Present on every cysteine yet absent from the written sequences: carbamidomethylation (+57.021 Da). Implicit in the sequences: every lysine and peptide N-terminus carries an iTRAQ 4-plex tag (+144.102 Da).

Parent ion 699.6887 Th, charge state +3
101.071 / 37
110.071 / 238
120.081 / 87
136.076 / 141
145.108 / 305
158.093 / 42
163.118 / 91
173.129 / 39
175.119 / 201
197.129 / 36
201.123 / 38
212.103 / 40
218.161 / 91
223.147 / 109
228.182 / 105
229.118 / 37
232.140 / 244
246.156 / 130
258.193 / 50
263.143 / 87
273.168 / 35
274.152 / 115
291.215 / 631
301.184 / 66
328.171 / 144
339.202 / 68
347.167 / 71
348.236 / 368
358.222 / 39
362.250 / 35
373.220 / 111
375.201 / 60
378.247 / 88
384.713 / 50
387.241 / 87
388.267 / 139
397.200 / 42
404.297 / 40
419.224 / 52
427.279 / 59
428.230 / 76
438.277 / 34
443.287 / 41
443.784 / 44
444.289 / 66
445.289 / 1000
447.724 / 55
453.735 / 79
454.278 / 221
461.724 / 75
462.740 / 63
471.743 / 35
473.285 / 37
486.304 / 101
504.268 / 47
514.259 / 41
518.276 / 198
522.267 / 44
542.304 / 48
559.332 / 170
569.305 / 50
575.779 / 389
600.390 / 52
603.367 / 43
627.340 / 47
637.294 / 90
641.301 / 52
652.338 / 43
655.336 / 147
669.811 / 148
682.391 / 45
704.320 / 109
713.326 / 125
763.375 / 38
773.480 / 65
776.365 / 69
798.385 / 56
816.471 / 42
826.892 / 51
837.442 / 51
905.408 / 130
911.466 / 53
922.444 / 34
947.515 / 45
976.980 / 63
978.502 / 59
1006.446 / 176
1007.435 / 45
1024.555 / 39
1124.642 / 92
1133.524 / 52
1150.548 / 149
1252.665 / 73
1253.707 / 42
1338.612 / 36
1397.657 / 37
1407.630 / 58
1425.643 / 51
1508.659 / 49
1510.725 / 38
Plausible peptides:
1) TEFDREIDMGSLNPGK (prob. 0.99)
Modified residues: only the fixed ones; Molecular formula: C84[13C]6H145N23[15N]2O30S; Monoisotopic mass: 2096.0452 Da; Matched intensity: 51%; Cleavages seen: 14 of 15; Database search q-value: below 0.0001; Taxon: Mus musculus; Order not shown by the fragments: I7-D8
Peak assignments: 120.081: imm. F | 145.108: cleaved tag | 173.129: internal-SL-CO | 201.123: internal-SL | 212.103: internal-NP | 218.161: a1 | 223.147: y3++ | 229.118: internal-ID | 246.156: b1 | 291.215: y1 | 348.236: y2 | 375.201: b2 | 397.200: b5++ | 427.279: y3-H2O | 445.289: y3 | 461.724: b6++ | 514.259: internal-DREI | 522.267: b3 | 542.304: y4-NH3 | 559.332: y4 | 575.779: b8++ | 637.294: b4 | 641.301: b9++ | 669.811: b10++ | 704.320: b11-H2O++ | 713.326: b11++ | 776.365: b5-NH3 | 816.471: y7 | 826.892: b13++ | 905.408: b6-NH3 | 922.444: b6 | 947.515: y8 | 1133.524: b8-NH3 | 1150.548: b8 | 1338.612: b10 | 1397.657: a11 | 1407.630: b11-H2O | 1425.643: b11

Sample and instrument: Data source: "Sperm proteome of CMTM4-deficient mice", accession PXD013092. The sample under study is from Mus musculus. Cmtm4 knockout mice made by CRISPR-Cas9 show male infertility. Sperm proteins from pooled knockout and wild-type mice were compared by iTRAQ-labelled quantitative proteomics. Sample details: material: sperm; itraq mix: Cmtm4 knockout and wild type. Enzyme: trypsin. The data come from Q Exactive.